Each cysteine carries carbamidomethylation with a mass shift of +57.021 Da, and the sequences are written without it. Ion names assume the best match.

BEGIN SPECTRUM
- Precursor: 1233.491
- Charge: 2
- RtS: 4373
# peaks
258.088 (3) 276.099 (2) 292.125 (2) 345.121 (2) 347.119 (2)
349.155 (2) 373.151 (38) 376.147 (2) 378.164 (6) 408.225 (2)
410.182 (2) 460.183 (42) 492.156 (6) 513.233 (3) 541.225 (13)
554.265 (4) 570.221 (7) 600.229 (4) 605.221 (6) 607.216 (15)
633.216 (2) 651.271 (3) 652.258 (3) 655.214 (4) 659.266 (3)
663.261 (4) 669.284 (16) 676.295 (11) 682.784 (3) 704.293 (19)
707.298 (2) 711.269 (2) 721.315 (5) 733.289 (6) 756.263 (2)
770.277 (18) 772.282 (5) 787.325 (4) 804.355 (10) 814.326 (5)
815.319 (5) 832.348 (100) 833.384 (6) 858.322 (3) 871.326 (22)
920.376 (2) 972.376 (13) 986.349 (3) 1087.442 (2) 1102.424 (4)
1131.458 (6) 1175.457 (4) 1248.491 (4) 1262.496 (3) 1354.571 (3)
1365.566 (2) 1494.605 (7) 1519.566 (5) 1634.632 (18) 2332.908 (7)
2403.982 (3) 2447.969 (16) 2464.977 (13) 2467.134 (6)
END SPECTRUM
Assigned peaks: {"832.348": "b6", "460.183": "y4", "373.151": "y3", "871.326": "y7", "704.293": "b5", "1634.632": "y14", "770.277": "y6", "607.216": "y5", "972.376": "y8", "541.225": "b4", "676.295": "a5", "804.355": "a6", "570.221": "int. DYYQ", "1494.605": "b12", "2332.908": "b19-H2O", "605.221": "int. YDYY", "378.164": "b3", "492.156": "int. M[+15.9949]SPC", "1131.458": "b9", "815.319": "b6-NH3", "814.326": "b6-H2O", "1519.566": "y13-H2O", "663.261": "int. PSDSFE", "1248.491": "y10", "258.088": "y2-H2O", "513.233": "a4", "345.121": "int. SPC", "276.099": "y2", "292.125": "int. YQ", "1365.566": "b11"}
Proposed peptide: VYDYYQPSDSFETTYM[+15.9949]SPCP, firm
Mods: oxidation on M16
Elemental formula: C110H148N22O39S2
Matched intensity: 73%
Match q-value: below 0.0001
Protein: Alpha-2-macroglobulin-like (LOC113048781, A0A6P6K2K7)
Neutral mass: 2464.967 Da
Stretches of unproven order: V1-D3, P7-D9, C19-P20

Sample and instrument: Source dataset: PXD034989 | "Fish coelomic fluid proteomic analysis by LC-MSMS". The protease here was trypsin. The experiment used timsTOF Pro as its mass spectrometer.